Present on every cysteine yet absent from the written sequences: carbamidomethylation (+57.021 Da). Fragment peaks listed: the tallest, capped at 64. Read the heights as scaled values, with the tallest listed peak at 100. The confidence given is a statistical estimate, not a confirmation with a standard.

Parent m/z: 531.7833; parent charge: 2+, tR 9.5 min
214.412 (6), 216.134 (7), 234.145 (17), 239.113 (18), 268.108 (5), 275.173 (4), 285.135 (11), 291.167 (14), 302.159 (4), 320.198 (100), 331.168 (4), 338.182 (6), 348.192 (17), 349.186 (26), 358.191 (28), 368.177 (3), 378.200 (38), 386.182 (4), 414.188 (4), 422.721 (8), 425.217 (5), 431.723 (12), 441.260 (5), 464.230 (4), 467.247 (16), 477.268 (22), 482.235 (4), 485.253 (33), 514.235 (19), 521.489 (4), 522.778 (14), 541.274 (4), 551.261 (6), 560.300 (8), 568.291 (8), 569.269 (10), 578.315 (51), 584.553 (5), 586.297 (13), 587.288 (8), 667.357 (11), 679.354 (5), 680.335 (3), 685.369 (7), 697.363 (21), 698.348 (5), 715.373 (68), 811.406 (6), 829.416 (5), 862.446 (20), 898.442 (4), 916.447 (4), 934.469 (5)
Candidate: K(+72.02)FHTVSGSK [75%]
Neutral mass: 1061.552 Da
Interpreted peaks:
- y2, 234.15
- y3, 291.17
- y4, 378.20
- y5, 477.27
- y6, 578.32
- y7, 715.37
- y7^2+, 358.19
- y8, 862.45
- y8^2+, 431.72
- b2, 348.19
- b3, 485.25
- b4, 586.30
- b5, 685.37
- b7, 829.42
- b8, 916.45
- y2-18, 216.13
- y6-18, 560.30
- y7-18, 697.36
- y7-17, 698.35
- y7-18^2+, 349.19
- y8-18^2+, 422.72
- b2-17, 331.17
- b3-18, 467.25
- b4-18, 568.29
- b4-17, 569.27
- b4-17^2+, 285.14
- b5-18, 667.36
- b7-18, 811.41
- b8-18, 898.44
- a2, 320.20
- p-18^2+, 522.78
- internal-HT, 239.11
- internal-HTV, 338.18
- internal-FHT, 386.18
- internal-HTVS, 425.22

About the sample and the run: The material is from Homo sapiens. HepG2 cell lysates were digested in solution with trypsin. Peptides were enriched with pan anti-Kla or pan anti-Kac antibody beads in NETN buffer, eluted with 0.1% TFA, and analysed label-free on a Q Exactive HF. Sample conditions: strain: HepG2; material: cells; health: hepatoblastoma; genotype: SIRT1 knockout; extract: lysine lactylation peptide enrichment (pan anti-Kla). The proteins had been digested by trypsin. Mass spectrometer Q Exactive HF, fragmentation HCD.